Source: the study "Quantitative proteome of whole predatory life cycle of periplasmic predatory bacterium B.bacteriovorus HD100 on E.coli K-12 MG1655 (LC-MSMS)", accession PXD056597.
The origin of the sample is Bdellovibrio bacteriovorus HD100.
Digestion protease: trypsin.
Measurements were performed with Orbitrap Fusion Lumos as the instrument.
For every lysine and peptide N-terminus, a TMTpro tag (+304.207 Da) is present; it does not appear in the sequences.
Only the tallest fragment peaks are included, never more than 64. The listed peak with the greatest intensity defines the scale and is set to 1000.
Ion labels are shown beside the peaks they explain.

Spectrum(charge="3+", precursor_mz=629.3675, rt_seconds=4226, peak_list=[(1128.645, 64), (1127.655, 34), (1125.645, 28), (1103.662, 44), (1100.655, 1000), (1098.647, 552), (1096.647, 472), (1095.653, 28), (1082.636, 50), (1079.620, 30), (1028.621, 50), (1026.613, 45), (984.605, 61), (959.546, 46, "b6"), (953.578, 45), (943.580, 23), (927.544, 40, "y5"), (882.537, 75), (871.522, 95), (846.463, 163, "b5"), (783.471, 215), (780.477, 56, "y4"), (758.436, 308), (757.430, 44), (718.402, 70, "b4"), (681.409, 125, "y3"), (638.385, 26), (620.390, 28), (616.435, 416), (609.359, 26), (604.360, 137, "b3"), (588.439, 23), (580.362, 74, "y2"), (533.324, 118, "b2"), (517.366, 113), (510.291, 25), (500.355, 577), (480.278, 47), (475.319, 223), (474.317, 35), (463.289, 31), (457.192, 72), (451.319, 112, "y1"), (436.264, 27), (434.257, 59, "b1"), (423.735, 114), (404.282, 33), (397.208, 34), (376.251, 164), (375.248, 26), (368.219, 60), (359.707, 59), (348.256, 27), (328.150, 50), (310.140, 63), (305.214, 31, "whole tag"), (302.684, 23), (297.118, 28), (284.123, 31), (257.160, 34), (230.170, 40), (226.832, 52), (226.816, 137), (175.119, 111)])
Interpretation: EVANQLFVTEK, 90%
Calculated monoisotopic mass: 1885.0806 Da; Precursor error: +0.0 ppm; Intensity explained: 15%; Protein: Putative transcriptional regulator, LuxR family (Bd1826, Q6MM22); Taxon: Bdellovibrio bacteriovorus